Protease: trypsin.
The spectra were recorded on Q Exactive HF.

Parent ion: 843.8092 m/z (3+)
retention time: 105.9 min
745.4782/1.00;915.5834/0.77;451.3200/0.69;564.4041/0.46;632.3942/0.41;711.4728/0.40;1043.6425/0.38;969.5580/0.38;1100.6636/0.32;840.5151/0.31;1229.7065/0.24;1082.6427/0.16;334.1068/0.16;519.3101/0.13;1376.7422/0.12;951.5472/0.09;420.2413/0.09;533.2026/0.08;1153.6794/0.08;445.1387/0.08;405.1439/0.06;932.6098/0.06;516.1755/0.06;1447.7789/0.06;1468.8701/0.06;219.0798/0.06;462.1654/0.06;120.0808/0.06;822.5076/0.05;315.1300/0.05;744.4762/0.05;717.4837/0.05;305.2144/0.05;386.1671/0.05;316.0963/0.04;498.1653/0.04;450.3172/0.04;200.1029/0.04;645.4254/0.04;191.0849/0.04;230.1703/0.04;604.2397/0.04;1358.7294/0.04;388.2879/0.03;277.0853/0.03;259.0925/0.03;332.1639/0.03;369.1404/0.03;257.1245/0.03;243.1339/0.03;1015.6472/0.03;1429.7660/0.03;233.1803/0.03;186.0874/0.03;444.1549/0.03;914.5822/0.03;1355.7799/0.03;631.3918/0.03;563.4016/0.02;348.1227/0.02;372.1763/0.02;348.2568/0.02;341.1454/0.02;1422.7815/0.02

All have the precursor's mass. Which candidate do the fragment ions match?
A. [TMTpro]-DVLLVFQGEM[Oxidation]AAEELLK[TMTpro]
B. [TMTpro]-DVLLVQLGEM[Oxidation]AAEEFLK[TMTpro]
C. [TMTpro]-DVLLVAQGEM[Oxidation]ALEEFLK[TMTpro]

Which one? C, [TMTpro]-DVLLVAQGEM[Oxidation]ALEEFLK[TMTpro]. The b and y ions that match come to 6 for A, 9 for B and 18 for C.

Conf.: very high, 99%
Identified fragments:
- 120.0808: immonium F
- 186.0874: internal-QG
- 191.0849: internal-M[Oxidation]A-CO
- 200.1029: internal-AQ
- 219.0798: internal-M[Oxidation]A
- 243.1339: internal-LE
- 257.1245: internal-AQG
- 259.0925: internal-EE
- 277.0853: internal-EM[Oxidation]
- 305.2144: tag ion
- 315.1300: internal-QGE
- 316.0963: internal-GEM[Oxidation]-H2O
- 332.1639: internal-M[Oxidation]AL
- 334.1068: internal-GEM[Oxidation]
- 348.1227: internal-EM[Oxidation]A
- 372.1763: internal-LEE
- 386.1671: internal-AQGE
- 405.1439: internal-GEM[Oxidation]A
- 420.2413: b1
- 451.3200: y1
- 462.1654: internal-QGEM[Oxidation]
- 519.3101: b2
- 564.4041: y2
- 632.3942: b3
- 711.4728: y3
- 717.4837: a4
- 745.4782: b4
- 822.5076: y4-H2O
- 840.5151: y4
- 915.5834: b6
- 951.5472: y5-H2O
- 969.5580: y5
- 1015.6472: a7
- 1043.6425: b7
- 1082.6427: y6
- 1100.6636: b8
- 1153.6794: y7
- 1229.7065: b9
- 1358.7294: b10-H2O
- 1376.7422: b10
- 1422.7815: y10-CH4SO
- 1429.7660: y9
- 1447.7789: b11